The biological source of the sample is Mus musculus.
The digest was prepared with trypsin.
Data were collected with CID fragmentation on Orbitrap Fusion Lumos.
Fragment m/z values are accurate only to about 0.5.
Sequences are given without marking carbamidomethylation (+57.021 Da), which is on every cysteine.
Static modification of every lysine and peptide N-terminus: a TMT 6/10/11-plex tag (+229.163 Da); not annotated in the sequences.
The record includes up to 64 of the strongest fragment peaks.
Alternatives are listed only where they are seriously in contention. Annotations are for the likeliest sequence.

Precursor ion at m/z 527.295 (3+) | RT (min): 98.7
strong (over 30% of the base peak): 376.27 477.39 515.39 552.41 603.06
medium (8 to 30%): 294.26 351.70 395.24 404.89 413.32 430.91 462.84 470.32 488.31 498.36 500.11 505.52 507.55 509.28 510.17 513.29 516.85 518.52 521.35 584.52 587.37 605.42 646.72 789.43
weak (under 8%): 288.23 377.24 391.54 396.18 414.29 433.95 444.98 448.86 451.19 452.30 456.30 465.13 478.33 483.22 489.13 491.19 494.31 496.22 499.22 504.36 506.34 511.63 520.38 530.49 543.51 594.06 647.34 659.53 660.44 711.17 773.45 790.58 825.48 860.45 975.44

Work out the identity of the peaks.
{"y1": 376.27, "y2": 477.39, "y4": 605.42, "b2": 456.30, "b5": 789.43, "b5++": 395.24, "b6": 860.45, "b6++": 430.91, "b7": 975.44, "b7++": 488.31, "b8++": 516.85, "b9++": 552.41, "b10++": 603.06, "y4-H2O": 587.37, "y5-H2O++": 351.70, "precursor-H2O+++": 521.35, "y1 isotope": 377.24, "y2 isotope": 478.33}

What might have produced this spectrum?
ILM(ox)ADADGATK
Estimated confidence: 0.99

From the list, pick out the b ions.
b2, b5, b6, b7, b8, b9 and b10.